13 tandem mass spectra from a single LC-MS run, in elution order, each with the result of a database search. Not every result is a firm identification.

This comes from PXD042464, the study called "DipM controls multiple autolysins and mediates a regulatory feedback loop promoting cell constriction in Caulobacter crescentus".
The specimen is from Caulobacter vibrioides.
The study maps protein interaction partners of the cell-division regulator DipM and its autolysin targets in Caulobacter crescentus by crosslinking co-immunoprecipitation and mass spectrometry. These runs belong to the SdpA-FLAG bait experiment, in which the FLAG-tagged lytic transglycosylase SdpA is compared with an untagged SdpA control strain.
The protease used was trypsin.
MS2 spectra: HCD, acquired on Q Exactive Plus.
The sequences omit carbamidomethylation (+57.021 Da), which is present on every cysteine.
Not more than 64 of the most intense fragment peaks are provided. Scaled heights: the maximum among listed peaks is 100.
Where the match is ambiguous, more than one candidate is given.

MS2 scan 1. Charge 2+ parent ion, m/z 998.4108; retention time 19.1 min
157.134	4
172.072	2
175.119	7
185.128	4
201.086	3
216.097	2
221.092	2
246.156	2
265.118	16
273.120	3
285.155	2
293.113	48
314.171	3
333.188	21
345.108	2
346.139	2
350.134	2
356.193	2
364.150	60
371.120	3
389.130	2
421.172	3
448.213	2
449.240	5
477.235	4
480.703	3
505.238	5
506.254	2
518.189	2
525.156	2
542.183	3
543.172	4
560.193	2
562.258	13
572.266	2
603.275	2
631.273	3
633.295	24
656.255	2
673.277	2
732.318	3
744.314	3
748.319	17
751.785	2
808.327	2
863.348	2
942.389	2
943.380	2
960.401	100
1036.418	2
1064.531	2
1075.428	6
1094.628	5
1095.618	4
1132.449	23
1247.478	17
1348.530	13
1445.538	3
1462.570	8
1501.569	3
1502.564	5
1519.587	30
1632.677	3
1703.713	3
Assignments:
ion	m/z
int. AL-CO	157.13
int. GN	172.07
y1	175.12
int. AL	185.13
int. EA	201.09
int. NT	216.10
y2	246.16
a2	265.12
int. GNT	273.12
int. LGN	285.16
b2	293.11
int. EAL	314.17
y3	333.19
b3-H2O	346.14
int. ALGN	356.19
b3	364.15
int. TDGD	389.13
y4	448.21
a4	449.24
b4	477.24
y10 2+	480.70
y5	505.24
y6	562.26
b6-NH3	631.27
y7	633.30
b7-NH3	732.32
y8	748.32
y16-NH3 2+	751.79
y17-NH3 2+	808.33
y9	863.35
y10-H2O	942.39
y10-NH3	943.38
y10	960.40
b10	1036.42
y11	1075.43
y12	1132.45
y13	1247.48
y14	1348.53
y15-NH3	1445.54
y15	1462.57
y16-H2O	1501.57
y16-NH3	1502.56
y16	1519.59
y17	1632.68
y18	1703.71
First choice: YEALGNTDGDPDDAGGDSAR
How sure: 0.99
Other possibilities: nothing close

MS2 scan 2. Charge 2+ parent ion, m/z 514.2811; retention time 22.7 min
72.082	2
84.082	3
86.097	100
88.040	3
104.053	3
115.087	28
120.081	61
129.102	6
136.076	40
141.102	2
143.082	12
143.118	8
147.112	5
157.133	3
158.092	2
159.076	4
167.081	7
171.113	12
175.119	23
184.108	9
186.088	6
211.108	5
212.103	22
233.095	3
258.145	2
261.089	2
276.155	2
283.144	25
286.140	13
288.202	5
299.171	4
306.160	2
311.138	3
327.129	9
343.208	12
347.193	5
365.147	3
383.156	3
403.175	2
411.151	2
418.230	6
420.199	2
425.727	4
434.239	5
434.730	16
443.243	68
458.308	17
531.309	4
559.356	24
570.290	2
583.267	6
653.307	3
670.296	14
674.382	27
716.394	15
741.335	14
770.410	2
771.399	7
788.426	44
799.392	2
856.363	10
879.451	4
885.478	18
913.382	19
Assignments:
ion	m/z
immonium L/I	86.10
immonium D	88.04
a2	115.09
b2	143.08
y1-NH3	158.09
int. TG	159.08
y1	175.12
int. PN-CO	184.11
int. PN	212.10
y2	288.20
int. PND	327.13
y8-H2O 2+	434.24
y8-NH3 2+	434.73
y8 2+	443.24
y4	458.31
y5	559.36
y6	674.38
y7-H2O	770.41
y7-NH3	771.40
y7	788.43
y8	885.48
First choice: AAPNDTGLLR
How sure: 0.99
Other possibilities: nothing close
Probably mixed in: LGDASYNMR (2+), giving b2 171.11, b3 286.14, y2 306.16, y3 420.20, y4 583.27, y5 670.30, y6 741.34, y7 856.36, y8 913.38

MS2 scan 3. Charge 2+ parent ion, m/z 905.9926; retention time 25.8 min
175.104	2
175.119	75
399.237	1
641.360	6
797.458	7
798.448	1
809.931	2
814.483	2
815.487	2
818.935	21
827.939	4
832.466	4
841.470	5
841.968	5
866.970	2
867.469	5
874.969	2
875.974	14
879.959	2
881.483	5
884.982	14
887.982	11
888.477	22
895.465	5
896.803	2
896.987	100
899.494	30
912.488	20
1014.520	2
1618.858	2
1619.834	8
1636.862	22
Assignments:
ion	m/z
y1	175.12
b3	399.24
b5	641.36
b6	797.46
b14-H2O 2+	809.93
b14 2+	818.94
y14-H2O 2+	832.47
y14 2+	841.47
y14 2+ isotope	841.97
y8-H2O	881.48
b7-NH3	895.47
precursor-H2O 2+	896.99
y8	899.49
b7	912.49
y9	1014.52
b14-H2O	1618.86
b14-NH3	1619.83
b14	1636.86
First choice: EIRLERDPVITQADR
How sure: 0.90
Other possibilities: nothing close

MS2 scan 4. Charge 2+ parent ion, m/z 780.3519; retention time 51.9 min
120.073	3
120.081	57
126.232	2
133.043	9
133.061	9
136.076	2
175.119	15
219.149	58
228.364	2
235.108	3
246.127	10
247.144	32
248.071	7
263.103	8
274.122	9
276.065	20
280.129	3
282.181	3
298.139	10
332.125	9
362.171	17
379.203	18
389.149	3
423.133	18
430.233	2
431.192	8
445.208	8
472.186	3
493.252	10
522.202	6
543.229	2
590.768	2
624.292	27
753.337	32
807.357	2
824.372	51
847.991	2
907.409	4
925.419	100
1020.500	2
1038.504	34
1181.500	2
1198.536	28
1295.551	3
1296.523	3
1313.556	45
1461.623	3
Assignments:
ion	m/z
immonium F	120.08
immonium C(cam)	133.04
y1	175.12
a2	219.15
int. FD-CO	235.11
int. CL-CO	246.13
b2	247.14
int. DC-CO	248.07
int. FD	263.10
int. CL	274.12
int. DC	276.07
int. AEM	332.13
b3	362.17
int. DCL	389.15
int. FDC	423.13
y4	493.25
b4	522.20
y10-H2O 2+	590.77
y5	624.29
y6	753.34
y7	824.37
y8-H2O	907.41
y8	925.42
y9-H2O	1020.50
y9	1038.50
b10	1181.50
y10	1198.54
y11-H2O	1295.55
y11-NH3	1296.52
y11	1313.56
First choice: VFDCLTAEMNGFR
How sure: 0.99
Other possibilities: nothing close

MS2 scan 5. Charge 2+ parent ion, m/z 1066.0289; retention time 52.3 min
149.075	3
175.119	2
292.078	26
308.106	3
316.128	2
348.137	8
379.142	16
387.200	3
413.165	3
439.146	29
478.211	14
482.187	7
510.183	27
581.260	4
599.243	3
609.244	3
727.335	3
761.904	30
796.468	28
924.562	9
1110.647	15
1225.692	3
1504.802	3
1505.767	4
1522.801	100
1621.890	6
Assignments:
ion	m/z
y1	175.12
b2	292.08
int. CF	308.11
int. CFA	379.14
int. PAED	413.17
b3	439.15
int. CFAV	478.21
a4	482.19
b4	510.18
int. PAEDW	599.24
y13 2+	761.90
y7	796.47
y8	924.56
y9	1110.65
y13-H2O	1504.80
y13-NH3	1505.77
y13	1522.80
First choice: MCFAVPAEDWKPNPVLTR
How sure: 0.99
Other possibilities: nothing close

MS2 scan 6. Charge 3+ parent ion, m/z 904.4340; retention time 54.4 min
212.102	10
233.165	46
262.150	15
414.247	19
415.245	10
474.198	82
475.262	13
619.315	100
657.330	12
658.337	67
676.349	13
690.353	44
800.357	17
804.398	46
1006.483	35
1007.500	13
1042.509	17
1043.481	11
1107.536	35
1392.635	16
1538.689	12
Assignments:
ion	m/z
int. PGG	212.10
a2	233.17
y2	262.15
int. PGGFD	474.20
y5	475.26
b6	619.32
y8	690.35
y9	804.40
y11	1006.48
b11-H2O	1042.51
y12	1107.54
y15-NH3	1392.64
y16	1538.69
First choice: FLPGGFDPASALETNSTTTNAGSGGVSR
How sure: 0.90
Other possibilities: nothing close

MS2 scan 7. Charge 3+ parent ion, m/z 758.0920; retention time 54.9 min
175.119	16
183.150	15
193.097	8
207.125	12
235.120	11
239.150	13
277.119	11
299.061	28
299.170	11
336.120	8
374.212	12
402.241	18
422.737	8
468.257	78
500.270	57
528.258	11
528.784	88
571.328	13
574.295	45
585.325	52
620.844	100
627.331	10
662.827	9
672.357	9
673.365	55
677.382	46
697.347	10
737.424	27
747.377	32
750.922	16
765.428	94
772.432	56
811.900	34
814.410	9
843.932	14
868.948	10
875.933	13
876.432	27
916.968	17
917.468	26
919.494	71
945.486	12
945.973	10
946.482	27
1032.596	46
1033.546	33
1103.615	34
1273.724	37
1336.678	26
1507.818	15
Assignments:
ion	m/z
y1	175.12
int. PH-CO	207.13
int. PH	235.12
b2-NH3	239.15
b7-H2O 2+	374.21
y3	402.24
b8-H2O 2+	422.74
b4	468.26
b9 2+	500.27
b10 2+	528.78
y5	574.30
b11 2+	585.33
b12 2+	620.84
y6	673.37
b13 2+	677.38
b14 2+	750.92
b7	765.43
y7	772.43
y8	919.49
y9	1032.60
y10	1103.62
y12	1273.72
y14	1507.82
First choice: VRPDPTVPHGLALFVVGDNLR
How sure: 0.99
Other possibilities: nothing close

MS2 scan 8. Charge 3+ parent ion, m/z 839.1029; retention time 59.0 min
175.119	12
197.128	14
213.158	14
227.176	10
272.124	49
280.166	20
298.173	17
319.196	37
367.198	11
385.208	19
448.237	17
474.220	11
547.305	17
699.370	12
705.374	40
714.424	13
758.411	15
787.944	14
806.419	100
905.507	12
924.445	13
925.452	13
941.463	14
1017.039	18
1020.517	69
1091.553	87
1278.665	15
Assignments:
ion	m/z
int. PV	197.13
int. VL	213.16
b3	272.12
int. PVT-H2O	280.17
int. PVT	298.17
y3	319.20
b4-H2O	367.20
b4	385.21
y4	448.24
y5	547.31
b7	699.37
y7	705.37
y8	806.42
b10-NH3	924.45
b10-NH3 isotope	925.45
b10	941.46
y10	1020.52
y11	1091.55
First choice: GDVLSNINGAPVTSVADVTSAVETAK
How sure: 0.90
Other possibilities: nothing close

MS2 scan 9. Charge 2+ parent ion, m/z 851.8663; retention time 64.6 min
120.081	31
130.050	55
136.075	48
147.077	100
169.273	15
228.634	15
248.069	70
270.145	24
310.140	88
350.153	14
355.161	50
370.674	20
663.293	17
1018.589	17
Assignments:
ion	m/z
immonium F	120.08
y1-NH3	130.05
immonium Y	136.08
y1	147.08
b2	248.07
y2	310.14
int. MAF	350.15
int. PAAD	355.16
First choice: SCLPAADTPMAFMYQ
How sure: 0.60
Other possibilities: nothing close

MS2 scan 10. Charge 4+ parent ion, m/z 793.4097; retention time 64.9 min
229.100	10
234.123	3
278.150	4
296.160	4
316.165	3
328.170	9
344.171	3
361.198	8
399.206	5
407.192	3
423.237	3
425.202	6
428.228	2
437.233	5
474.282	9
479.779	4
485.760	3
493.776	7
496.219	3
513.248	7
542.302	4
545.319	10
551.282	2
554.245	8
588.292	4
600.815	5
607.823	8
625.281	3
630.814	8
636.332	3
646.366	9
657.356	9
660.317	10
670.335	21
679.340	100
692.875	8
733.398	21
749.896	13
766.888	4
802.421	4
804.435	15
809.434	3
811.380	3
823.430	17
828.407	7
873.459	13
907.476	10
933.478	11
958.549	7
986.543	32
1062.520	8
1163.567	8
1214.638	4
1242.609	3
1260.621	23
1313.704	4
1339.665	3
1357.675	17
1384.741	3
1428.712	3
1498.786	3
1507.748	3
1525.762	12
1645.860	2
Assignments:
ion	m/z
int. PM	229.10
int. PPT-H2O	278.15
int. PPT	296.16
int. FPA	316.17
int. PMV	328.17
y2-NH3	344.17
y2	361.20
int. PMVA	399.21
int. PPTE	425.20
b8-H2O 2+	428.23
b8 2+	437.23
y3	474.28
b9 2+	493.78
int. PMVAN	513.25
b10 2+	542.30
y4	545.32
int. PPTEE	554.25
b5	588.29
b11 2+	607.82
int. PPTEEA	625.28
y11 2+	630.81
y5	646.37
b12 2+	657.36
int. PMVANF	660.32
y12-H2O 2+	670.34
y12 2+	679.34
b13 2+	692.88
y6	733.40
b14 2+	749.90
b7	802.42
y7	804.44
b15 2+	823.43
y15-NH3 2+	828.41
b8	873.46
b17 2+	907.48
y8	933.48
a9	958.55
b9	986.54
y9	1062.52
y10	1163.57
b11	1214.64
y11-H2O	1242.61
y11	1260.62
b12	1313.70
y12-H2O	1339.67
y12	1357.68
b13	1384.74
y13	1428.71
b14	1498.79
y28 2+	1507.75
y14	1525.76
b15	1645.86
First choice: RKGMDTLALPMVANFPAPPTEEASTAIWR
How sure: 0.99
Other possibilities: nothing close

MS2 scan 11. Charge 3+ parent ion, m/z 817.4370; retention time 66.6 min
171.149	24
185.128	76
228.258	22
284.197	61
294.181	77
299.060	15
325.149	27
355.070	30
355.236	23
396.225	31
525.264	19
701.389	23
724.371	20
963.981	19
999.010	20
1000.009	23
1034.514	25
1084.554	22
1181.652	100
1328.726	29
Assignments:
ion	m/z
b2	185.13
b3	284.20
y7	701.39
y21 2+	999.01
y22 2+	1034.51
y12	1181.65
y13	1328.73
First choice: LAVVAAGGTGGHMFPAQALAEALAAR
How sure: 0.90
Other possibilities: nothing close

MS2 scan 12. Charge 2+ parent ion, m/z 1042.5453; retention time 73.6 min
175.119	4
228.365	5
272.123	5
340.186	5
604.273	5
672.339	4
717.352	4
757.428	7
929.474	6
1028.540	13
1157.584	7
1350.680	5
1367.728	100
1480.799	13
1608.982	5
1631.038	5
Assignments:
ion	m/z
y1	175.12
b3	272.12
int. PIE	340.19
b6	604.27
b7	717.35
y6	757.43
y8	929.47
y9	1028.54
y10	1157.58
y12-NH3	1350.68
y12	1367.73
y13	1480.80
First choice: GVDFNALPIEVGDILQNNR
How sure: 0.90
Other possibilities: nothing close

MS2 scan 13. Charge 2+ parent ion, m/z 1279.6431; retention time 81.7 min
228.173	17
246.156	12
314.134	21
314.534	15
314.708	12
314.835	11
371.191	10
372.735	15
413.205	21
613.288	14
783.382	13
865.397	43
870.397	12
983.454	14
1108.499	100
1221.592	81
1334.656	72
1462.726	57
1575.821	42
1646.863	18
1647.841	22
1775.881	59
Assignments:
ion	m/z
a3	228.17
y2	246.16
int. DPT	314.13
b4	371.19
int. PTDV	413.21
b8	783.38
y7	865.40
b10	983.45
y9	1108.50
y10	1221.59
y11	1334.66
y12	1462.73
y13	1575.82
y14	1646.86
y15	1775.88
First choice: IAADPTDVEALQILGWSCMLQAR
How sure: 0.90
Other possibilities: nothing close